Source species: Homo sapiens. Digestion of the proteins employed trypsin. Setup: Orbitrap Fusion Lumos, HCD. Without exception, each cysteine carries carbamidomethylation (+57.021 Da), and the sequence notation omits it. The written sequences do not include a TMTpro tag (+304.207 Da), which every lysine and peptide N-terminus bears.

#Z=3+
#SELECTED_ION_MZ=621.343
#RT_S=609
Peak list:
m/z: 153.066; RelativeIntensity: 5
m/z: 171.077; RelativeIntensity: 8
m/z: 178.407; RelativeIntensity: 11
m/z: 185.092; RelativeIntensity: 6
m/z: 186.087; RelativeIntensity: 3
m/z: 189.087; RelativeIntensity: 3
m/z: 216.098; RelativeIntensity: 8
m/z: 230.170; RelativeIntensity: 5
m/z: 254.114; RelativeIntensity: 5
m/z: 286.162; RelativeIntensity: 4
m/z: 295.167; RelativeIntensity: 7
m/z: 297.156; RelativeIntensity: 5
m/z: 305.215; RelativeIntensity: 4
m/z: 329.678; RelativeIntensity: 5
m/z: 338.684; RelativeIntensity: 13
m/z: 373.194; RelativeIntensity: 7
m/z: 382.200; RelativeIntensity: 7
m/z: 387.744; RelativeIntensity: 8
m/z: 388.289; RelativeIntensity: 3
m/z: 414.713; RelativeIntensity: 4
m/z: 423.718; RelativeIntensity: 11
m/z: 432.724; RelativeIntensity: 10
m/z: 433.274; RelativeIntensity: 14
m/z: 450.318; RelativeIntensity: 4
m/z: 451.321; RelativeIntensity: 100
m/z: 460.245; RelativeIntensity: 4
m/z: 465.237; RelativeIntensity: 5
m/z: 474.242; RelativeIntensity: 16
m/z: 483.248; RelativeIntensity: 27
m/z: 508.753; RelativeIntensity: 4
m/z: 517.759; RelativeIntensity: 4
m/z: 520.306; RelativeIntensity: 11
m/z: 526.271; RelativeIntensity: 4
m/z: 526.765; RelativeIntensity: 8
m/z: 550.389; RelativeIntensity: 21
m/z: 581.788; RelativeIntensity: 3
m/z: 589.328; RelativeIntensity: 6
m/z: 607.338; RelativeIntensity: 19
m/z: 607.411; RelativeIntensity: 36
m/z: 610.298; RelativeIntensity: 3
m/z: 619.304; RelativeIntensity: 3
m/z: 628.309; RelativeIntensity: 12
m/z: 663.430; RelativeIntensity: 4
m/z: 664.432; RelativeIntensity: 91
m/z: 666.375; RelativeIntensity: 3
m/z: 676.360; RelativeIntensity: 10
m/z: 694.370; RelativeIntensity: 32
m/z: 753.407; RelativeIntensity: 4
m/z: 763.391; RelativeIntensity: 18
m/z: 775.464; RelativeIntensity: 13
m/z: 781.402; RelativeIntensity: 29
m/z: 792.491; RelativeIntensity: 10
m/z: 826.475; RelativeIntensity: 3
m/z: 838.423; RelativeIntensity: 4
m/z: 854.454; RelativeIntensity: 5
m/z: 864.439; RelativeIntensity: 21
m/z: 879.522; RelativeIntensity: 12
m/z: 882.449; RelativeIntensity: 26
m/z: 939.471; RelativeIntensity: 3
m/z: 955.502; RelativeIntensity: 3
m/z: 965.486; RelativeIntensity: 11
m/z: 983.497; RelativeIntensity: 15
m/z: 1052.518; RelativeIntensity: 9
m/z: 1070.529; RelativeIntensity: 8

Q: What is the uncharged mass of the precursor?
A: First m/z − 1.00728, then × 3: 1861.007 Da.

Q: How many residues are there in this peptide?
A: 13 residues long.

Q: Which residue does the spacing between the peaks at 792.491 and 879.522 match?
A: The gap equals 87.031 and corresponds to serine (S), which has a residue mass of 87.032.

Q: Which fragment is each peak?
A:
mz,ion
171.077,internal-ST-H2O
186.087,internal-QG
189.087,internal-ST
216.098,internal-SQ
305.215,cleaved tag
433.274,b1+
451.321,y1+
520.306,b2+
550.389,y2+
589.328,b3-H2O+
607.338,b3+
607.411,y3+
664.432,y4+
666.375,a4+
676.360,b4-H2O+
694.370,b4+
753.407,a5+
763.391,b5-H2O+
775.464,y5-NH3+
781.402,b5+
792.491,y5+
854.454,a6+
864.439,b6-H2O+
879.522,y6+
882.449,b6+
955.502,a7+
965.486,b7-H2O+
983.497,b7+
1052.518,b8-H2O+
1070.529,b8+

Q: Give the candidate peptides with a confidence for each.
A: QSSSSTTSQGGVK (99%)

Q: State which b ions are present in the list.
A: b1, b2, b3, b4, b5, b6, b7 and b8.